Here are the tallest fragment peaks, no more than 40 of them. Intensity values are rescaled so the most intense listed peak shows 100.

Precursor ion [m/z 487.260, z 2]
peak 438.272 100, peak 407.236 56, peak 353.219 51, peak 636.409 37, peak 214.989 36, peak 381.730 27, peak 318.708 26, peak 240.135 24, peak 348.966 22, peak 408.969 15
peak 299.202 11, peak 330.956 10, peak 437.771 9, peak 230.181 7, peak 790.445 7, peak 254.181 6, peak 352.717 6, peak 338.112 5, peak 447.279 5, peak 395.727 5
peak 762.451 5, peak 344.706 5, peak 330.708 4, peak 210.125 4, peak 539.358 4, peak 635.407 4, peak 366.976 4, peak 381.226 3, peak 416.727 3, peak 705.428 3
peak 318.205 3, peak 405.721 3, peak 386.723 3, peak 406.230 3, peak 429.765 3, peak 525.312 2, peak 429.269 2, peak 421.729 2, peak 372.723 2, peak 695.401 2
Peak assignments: 407.236 [y3+], 539.358 [y4+], 636.409 [y5+], 318.708 [y5++], 338.112 [b3+], 705.428 [y6-H3PO4+], 353.219 [y6-H3PO4++], 762.451 [y7-H3PO4+], 381.730 [y7-H3PO4++], 240.135 [b3-H3PO4+], 695.401 [b7-H3PO4+], 438.272 [p-H3PO4++], 230.181 [PK[Label:2H(4)] internal]
Match: LGS[Phospho]PK[Label:2H(4)]PER[Label:13C(6)]
Reliability: 99%
Modified residues: phosphorylation on S3, a SILAC label on K5 and a heavy SILAC label on R8
Calculated mass: 972.5039 Da
Intensity explained: 65%
Backbone bonds with an ion: 3 of 7
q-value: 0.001
Protein: Zinc finger CCCH domain-containing protein 18 (ZC3H18, Q86VM9)
Location: 866-873
Stretches of unproven order: L1-S3, P6-R8

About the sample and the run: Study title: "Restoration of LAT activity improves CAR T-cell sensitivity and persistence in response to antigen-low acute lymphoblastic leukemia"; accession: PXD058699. The sample was prepared from Homo sapiens. Sample details: strain: Jurkat (CD22BBz CAR clone) co-incubated with NALM6; material: cells; time: 15 min co-incubation; extract: phosphopeptides (TiO2 and Fe-NTA enrichment); fraction: high pH fraction 11. Enzymatic digestion was performed using trypsin. These are HCD spectra acquired on Q Exactive HF-X.